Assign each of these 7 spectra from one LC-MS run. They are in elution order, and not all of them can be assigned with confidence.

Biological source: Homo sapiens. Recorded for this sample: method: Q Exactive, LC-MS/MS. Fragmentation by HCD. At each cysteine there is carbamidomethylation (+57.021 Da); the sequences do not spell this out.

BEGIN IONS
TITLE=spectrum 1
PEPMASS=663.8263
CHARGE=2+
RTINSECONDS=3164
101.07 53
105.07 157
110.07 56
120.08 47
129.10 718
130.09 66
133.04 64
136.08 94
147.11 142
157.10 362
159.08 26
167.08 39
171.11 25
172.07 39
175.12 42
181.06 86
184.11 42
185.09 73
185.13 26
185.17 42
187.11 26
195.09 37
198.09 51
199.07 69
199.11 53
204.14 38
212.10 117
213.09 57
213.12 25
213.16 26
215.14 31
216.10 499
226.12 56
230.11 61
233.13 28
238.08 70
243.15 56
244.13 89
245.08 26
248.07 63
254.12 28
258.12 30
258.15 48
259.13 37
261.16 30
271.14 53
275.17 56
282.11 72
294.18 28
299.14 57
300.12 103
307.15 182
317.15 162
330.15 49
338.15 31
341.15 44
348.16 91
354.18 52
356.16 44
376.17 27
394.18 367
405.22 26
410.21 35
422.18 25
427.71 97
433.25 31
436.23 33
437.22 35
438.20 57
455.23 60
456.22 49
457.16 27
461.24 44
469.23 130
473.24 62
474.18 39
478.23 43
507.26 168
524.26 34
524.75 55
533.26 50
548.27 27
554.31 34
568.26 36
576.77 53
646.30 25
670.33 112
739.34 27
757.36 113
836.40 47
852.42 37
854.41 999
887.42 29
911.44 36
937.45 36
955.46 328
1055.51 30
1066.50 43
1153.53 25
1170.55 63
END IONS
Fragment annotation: [(101.07, "Imm-Q"), (129.10, "a2"), (130.09, "y1-NH3"), (133.04, "Imm-C(cam)"), (136.08, "Imm-Y"), (147.11, "y1"), (157.10, "b2"), (167.08, "internal PS-H2O"), (171.11, "internal TP-CO"), (185.09, "internal PS"), (187.11, "internal VS"), (198.09, "internal SQ-H2O"), (199.11, "internal TP"), (212.10, "internal QT-H2O"), (216.10, "internal SQ"), (226.12, "b3-H2O"), (230.11, "internal QT"), (244.13, "b3"), (248.07, "internal SC"), (299.14, "internal SQT-H2O"), (307.15, "y2"), (317.15, "internal SQT"), (330.15, "internal PSY-H2O"), (348.16, "internal PSY"), (354.18, "b4-H2O"), (376.17, "y3-H2O"), (394.18, "y3"), (427.71, "y7++"), (455.23, "b5-H2O"), (456.22, "b5-NH3"), (461.24, "internal PSYL"), (469.23, "y8-H2O++"), (473.24, "b5"), (478.23, "y8++"), (507.26, "y4"), (533.26, "y9-H2O++"), (548.27, "internal PSYLS"), (576.77, "y10-H2O++"), (670.33, "y5"), (757.36, "y6"), (836.40, "y7-H2O"), (854.41, "y7"), (937.45, "y8-H2O"), (955.46, "y8"), (1153.53, "y10-NH3"), (1170.55, "y10")]
Candidate sequences:
  GVSQTPSYLSCK 0.99

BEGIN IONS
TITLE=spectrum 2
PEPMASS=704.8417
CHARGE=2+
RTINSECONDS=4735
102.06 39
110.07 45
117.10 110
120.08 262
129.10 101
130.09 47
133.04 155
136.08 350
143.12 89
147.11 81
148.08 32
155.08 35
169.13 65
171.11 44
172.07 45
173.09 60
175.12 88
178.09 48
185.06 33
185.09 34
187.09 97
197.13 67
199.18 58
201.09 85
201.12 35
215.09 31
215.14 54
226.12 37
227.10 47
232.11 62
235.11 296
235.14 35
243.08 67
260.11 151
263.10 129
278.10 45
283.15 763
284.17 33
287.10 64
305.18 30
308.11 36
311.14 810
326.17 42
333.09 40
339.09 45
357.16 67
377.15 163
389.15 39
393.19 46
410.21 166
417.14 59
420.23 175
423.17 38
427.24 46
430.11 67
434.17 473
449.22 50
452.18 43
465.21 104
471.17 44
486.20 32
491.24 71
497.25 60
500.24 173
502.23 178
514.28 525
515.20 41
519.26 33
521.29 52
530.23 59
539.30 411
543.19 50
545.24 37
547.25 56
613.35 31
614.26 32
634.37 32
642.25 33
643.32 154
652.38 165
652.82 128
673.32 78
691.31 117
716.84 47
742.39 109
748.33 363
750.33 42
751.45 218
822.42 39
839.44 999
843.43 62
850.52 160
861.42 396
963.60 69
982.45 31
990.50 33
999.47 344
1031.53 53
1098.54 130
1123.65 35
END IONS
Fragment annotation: [(102.06, "Imm-E"), (120.08, "Imm-F"), (133.04, "Imm-C(cam)"), (136.08, "Imm-Y"), (169.13, "internal PV-CO"), (175.12, "y1"), (197.13, "internal PV"), (226.12, "internal PQ"), (227.10, "internal EP"), (232.11, "internal VC-CO"), (260.11, "internal VC"), (283.15, "a2"), (311.14, "b2"), (326.17, "internal PVE"), (357.16, "internal VCP"), (410.21, "b3"), (420.23, "y7++"), (423.17, "internal YVC"), (491.24, "y8-H2O++"), (497.25, "y4-NH3"), (500.24, "y8++"), (514.28, "y4"), (643.32, "y5"), (742.39, "y6"), (822.42, "y7-NH3"), (839.44, "y7"), (982.45, "y8-NH3"), (999.47, "y8"), (1098.54, "y9")]
Candidate sequences:
  FYVCPVEPQNR 0.99

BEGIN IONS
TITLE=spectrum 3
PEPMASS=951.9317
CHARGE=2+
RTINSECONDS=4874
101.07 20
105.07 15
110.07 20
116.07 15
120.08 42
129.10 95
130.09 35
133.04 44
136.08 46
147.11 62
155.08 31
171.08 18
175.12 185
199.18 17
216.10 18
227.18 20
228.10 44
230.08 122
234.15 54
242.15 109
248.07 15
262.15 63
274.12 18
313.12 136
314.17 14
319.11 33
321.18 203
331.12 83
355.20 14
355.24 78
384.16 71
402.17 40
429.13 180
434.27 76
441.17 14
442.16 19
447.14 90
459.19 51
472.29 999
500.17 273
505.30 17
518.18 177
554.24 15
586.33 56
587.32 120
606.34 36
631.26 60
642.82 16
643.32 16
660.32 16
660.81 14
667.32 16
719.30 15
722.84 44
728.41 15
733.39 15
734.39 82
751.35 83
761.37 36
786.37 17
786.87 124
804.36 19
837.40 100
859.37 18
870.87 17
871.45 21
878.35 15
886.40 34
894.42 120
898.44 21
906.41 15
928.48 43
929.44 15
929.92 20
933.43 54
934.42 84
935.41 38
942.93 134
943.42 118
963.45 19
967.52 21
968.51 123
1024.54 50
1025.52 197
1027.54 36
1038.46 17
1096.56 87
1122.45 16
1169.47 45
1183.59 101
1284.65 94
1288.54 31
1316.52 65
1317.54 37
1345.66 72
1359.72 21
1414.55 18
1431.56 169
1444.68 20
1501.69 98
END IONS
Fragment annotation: [(110.07, "Imm-H"), (120.08, "Imm-F"), (133.04, "Imm-C(cam)"), (155.08, "internal GP"), (175.12, "y1"), (216.10, "internal NT"), (230.08, "b2"), (262.15, "y2"), (313.12, "b3-H2O"), (319.11, "internal GCT"), (331.12, "b3"), (384.16, "b4-H2O"), (402.17, "b4"), (441.17, "b5-H2O"), (442.16, "b5-NH3"), (459.19, "b5"), (472.29, "y4"), (587.32, "y5"), (642.82, "y12++"), (643.32, "y12++ isotope"), (722.84, "y13++"), (734.39, "y6"), (751.35, "y14++"), (786.87, "y15++"), (837.40, "y16++"), (871.45, "y7"), (878.35, "b9"), (894.42, "y17++"), (942.93, "precursor-H2O++"), (943.42, "precursor-NH3++"), (968.51, "y8"), (1025.52, "y9"), (1096.56, "y10"), (1169.47, "b12"), (1183.59, "y11"), (1284.65, "y12"), (1316.52, "b13"), (1414.55, "b14-NH3"), (1431.56, "b14"), (1444.68, "y13"), (1501.69, "y14")]
Candidate sequences:
  DNTAGCTSAGPHFN[Deamidated]PLSR 0.99

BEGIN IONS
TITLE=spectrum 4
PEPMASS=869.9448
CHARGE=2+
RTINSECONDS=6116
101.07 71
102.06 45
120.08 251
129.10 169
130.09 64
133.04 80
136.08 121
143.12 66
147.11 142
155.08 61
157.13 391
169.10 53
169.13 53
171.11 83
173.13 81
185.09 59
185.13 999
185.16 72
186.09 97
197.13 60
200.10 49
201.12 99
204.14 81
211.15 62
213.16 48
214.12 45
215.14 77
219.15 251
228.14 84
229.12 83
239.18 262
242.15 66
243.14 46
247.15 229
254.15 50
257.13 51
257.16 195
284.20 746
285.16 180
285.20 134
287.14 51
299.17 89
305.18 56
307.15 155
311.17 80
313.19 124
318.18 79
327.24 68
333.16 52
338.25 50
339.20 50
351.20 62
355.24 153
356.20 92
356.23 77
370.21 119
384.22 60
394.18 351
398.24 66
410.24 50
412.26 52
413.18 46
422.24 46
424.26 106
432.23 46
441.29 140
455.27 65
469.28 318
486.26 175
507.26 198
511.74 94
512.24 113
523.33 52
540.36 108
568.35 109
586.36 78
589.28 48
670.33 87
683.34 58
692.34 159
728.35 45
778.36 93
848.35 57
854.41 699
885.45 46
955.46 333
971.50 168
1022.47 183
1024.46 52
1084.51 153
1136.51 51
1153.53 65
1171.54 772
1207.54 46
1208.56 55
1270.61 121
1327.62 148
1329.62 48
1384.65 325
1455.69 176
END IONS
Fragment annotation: [(129.10, "y1-H2O"), (130.09, "y1-NH3"), (133.04, "Imm-C(cam)"), (136.08, "Imm-Y"), (143.12, "internal VA-CO"), (147.11, "y1"), (157.13, "a2"), (171.11, "internal VA"), (173.13, "internal LS-CO"), (185.09, "internal PS"), (185.13, "b2"), (185.16, "internal LV-CO"), (186.09, "internal AGG"), (201.12, "internal LS"), (213.16, "internal LV"), (214.12, "internal GGV"), (228.14, "internal VAG"), (284.20, "b3"), (285.16, "internal VAGG"), (307.15, "y2"), (327.24, "a4"), (355.24, "b4"), (394.18, "y3"), (412.26, "b5"), (441.29, "a6"), (469.28, "b6"), (507.26, "y4"), (540.36, "a7"), (568.35, "b7"), (670.33, "y5"), (728.35, "y14++"), (854.41, "y7"), (955.46, "y8"), (1084.51, "y9"), (1153.53, "y10-H2O"), (1171.54, "y10"), (1270.61, "y11"), (1327.62, "y12"), (1384.65, "y13"), (1455.69, "y14")]
Candidate sequences:
  ALVAGGVSQ[Deamidated]TPSYLSCK 0.99

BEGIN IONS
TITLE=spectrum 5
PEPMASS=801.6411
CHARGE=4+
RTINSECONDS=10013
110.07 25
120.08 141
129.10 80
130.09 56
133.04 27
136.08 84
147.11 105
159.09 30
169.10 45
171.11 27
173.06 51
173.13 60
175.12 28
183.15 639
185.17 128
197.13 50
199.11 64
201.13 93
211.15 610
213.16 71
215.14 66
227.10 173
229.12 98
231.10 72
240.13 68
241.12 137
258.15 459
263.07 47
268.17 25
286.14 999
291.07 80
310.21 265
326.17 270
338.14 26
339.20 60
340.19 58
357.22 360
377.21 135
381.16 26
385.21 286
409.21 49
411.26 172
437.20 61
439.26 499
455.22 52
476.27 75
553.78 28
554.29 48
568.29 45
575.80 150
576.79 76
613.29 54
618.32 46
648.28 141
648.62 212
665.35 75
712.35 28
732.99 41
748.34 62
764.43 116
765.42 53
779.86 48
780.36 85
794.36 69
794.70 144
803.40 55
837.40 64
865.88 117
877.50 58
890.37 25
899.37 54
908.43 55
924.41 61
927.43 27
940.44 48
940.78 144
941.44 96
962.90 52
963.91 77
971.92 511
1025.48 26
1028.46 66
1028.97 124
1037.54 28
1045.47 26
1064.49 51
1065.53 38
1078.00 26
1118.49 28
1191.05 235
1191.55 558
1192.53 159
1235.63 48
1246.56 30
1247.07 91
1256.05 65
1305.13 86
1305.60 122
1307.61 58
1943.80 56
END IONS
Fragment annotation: [(110.07, "Imm-H"), (129.10, "y1-H2O"), (130.09, "y1-NH3"), (133.04, "Imm-C(cam)"), (136.08, "Imm-Y"), (147.11, "y1"), (173.06, "b2"), (258.15, "a3"), (286.14, "b3"), (310.21, "internal LVP"), (326.17, "internal VEP"), (357.22, "a4"), (377.21, "y3"), (385.21, "b4"), (439.26, "internal PIVE"), (476.27, "y4"), (648.28, "y16+++"), (648.62, "y16+++ isotope"), (665.35, "internal PIVEPE"), (779.86, "y12++"), (780.36, "y12++ isotope"), (794.36, "y20+++"), (794.70, "y20+++ isotope"), (865.88, "y14++"), (927.43, "y7"), (940.44, "y24+++"), (940.78, "y24+++ isotope"), (962.90, "y16-H2O++"), (971.92, "y16++"), (1028.46, "y17++"), (1028.97, "y17++ isotope"), (1064.49, "y8"), (1078.00, "y18++"), (1191.05, "y20++"), (1191.55, "y20++ isotope"), (1246.56, "y21-H2O++"), (1247.07, "y21-NH3++")]
Candidate sequences:
  N[Deamidated]GLVPIVEPEVIPDGDHDLEHCQYVTEK 0.99

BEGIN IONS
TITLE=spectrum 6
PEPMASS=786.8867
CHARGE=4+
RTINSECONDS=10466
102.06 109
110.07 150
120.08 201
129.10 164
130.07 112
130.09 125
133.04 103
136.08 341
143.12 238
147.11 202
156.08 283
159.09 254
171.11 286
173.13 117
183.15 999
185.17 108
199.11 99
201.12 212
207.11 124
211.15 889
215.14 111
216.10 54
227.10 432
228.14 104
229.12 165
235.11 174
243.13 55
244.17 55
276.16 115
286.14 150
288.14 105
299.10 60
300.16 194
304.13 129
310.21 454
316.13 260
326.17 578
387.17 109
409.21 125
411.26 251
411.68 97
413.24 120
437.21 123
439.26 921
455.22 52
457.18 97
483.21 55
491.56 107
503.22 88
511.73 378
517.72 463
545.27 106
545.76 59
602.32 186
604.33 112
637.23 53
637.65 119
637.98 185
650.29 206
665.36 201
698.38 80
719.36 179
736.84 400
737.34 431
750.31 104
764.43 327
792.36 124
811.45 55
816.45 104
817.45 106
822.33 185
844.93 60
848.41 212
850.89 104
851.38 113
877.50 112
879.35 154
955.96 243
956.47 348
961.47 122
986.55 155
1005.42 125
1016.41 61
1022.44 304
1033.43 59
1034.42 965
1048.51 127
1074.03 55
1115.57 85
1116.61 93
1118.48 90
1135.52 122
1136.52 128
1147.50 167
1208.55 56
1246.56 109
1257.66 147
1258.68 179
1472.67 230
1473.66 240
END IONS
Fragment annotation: [(102.06, "Imm-E"), (110.07, "Imm-H"), (133.04, "Imm-C(cam)"), (136.08, "Imm-Y"), (156.08, "y1"), (207.11, "a2"), (235.11, "b2"), (304.13, "b3-H2O"), (310.21, "internal LVP"), (326.17, "internal VEP"), (411.68, "y7++"), (439.26, "internal PIVE"), (455.22, "internal VEPE"), (491.56, "y13+++"), (517.72, "y9++"), (637.23, "internal PDGDHD"), (637.65, "y17+++"), (637.98, "y17+++ isotope"), (650.29, "y5"), (665.36, "internal PIVEPE"), (736.84, "y13++"), (737.34, "y13++ isotope"), (792.36, "y14-H2O++"), (822.33, "y7"), (850.89, "y15++"), (851.38, "b7"), (955.96, "y17++"), (956.47, "y17++ isotope"), (1005.42, "b9-NH3"), (1016.41, "y9-H2O"), (1022.44, "b9"), (1034.42, "y9"), (1118.48, "b10-NH3"), (1135.52, "b10"), (1136.52, "b10 isotope"), (1147.50, "y10"), (1246.56, "y11"), (1472.67, "y13"), (1473.66, "y13 isotope")]
Candidate sequences:
  YASICQQNGLVPIVEPEVIPDGDHDLEH 0.90

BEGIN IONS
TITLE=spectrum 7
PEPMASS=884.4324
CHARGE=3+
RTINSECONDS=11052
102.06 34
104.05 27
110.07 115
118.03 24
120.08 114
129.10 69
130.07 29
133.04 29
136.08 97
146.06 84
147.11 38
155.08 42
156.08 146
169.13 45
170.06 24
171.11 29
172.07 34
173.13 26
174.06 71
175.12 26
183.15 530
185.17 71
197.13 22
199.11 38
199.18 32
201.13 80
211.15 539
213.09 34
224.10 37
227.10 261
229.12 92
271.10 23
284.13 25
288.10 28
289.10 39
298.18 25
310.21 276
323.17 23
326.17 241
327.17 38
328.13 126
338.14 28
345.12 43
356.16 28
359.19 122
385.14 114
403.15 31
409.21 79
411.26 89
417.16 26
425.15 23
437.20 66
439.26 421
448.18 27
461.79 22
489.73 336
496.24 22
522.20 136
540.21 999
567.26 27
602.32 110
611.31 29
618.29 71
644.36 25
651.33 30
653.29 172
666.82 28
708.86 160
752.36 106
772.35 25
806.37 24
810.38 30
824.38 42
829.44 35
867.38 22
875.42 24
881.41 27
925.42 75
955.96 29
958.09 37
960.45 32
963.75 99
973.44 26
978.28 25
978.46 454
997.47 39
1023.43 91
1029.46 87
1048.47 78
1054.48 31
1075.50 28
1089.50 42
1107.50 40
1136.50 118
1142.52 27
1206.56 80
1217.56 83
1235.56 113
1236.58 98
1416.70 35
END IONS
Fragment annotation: [(102.06, "Imm-E"), (110.07, "Imm-H"), (133.04, "Imm-C(cam)"), (136.08, "Imm-Y"), (156.08, "y1"), (271.10, "y2"), (310.21, "internal LVP"), (326.17, "internal VEP"), (328.13, "y3"), (385.14, "internal PDGD"), (417.16, "internal CQQ"), (425.15, "y4-H2O"), (439.26, "internal PIVE"), (489.73, "y9++"), (522.20, "y5-H2O"), (540.21, "y5"), (651.33, "y12-H2O++"), (653.29, "y6"), (708.86, "y13++"), (752.36, "y7"), (881.41, "y8"), (955.96, "y18-H2O++"), (960.45, "y9-H2O"), (978.46, "y9"), (1023.43, "b9"), (1089.50, "y10-H2O"), (1107.50, "y10"), (1136.50, "b10"), (1206.56, "y11"), (1217.56, "b11-H2O"), (1235.56, "b11"), (1416.70, "y13")]
Candidate sequences:
  YASICQQN[Deamidated]GLVPIVEPEVIPDGDH 0.70
  YASICQ[Deamidated]QNGLVPIVEPEVIPDGDH 0.15
  YASICQQ[Deamidated]NGLVPIVEPEVIPDGDH 0.15